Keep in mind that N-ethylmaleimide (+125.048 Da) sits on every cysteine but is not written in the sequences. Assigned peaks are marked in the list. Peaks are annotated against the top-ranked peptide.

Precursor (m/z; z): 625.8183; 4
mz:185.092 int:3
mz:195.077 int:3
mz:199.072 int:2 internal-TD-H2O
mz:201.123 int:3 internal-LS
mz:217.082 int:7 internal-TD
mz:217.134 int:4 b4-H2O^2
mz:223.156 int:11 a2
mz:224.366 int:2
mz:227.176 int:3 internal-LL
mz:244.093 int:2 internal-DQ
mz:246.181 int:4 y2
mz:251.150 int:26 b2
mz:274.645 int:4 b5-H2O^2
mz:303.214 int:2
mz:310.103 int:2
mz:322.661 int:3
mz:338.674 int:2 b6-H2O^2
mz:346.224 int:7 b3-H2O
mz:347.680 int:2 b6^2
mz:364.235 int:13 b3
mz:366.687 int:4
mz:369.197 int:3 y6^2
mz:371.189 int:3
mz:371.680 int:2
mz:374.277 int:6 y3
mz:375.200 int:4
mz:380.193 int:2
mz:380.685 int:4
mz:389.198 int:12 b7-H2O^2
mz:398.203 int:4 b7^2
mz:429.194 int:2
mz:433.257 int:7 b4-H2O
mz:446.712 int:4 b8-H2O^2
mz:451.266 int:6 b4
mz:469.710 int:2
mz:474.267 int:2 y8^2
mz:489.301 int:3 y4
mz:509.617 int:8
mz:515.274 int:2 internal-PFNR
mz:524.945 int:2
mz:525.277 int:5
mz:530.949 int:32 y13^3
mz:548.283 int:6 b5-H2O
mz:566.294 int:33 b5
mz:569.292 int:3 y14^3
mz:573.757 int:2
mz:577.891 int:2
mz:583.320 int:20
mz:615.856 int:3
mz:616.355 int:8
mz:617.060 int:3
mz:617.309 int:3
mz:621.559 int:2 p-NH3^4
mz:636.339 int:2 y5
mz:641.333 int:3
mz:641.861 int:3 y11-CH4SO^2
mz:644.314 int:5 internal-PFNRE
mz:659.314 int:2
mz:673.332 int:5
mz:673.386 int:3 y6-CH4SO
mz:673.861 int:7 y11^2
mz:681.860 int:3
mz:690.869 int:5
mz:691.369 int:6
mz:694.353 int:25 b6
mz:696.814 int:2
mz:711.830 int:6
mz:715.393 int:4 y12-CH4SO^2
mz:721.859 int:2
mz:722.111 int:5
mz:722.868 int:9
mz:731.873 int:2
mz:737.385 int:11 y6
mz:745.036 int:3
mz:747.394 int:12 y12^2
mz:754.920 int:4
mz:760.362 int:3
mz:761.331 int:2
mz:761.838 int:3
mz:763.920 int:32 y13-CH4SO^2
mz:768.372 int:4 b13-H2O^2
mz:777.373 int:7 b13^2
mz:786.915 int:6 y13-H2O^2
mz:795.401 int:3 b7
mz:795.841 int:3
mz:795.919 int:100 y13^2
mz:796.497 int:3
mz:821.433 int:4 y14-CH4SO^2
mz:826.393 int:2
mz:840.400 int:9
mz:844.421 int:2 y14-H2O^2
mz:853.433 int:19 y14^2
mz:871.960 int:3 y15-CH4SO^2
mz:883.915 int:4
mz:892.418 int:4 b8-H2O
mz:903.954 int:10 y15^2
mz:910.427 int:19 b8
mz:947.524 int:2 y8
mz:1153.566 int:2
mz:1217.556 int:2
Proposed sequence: HLLSDQTDPFNREPLTM[Oxidation]DKVK (prob. 99%)
Elemental formula: C108H174N30O36S | Calculated monoisotopic mass: 2499.2428 Da | Precursor mass error: +0.5 ppm | Cleavages seen: 15 of 20 | Protein match: Ubiquitin conjugation factor E4 A (Ube4A, Q9U4F8) | Protein's organism: Drosophila melanogaster | Precursor neutral mass: 2499.244 Da

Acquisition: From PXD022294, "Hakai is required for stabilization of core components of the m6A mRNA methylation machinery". Species sampled: Drosophila melanogaster. Recorded for this sample: strain: S2R+; material: cells; genotype: control knockdown (lacZ dsRNA). Protease used: trypsin. The instrument was Q Exactive Plus, and the fragmentation method was HCD.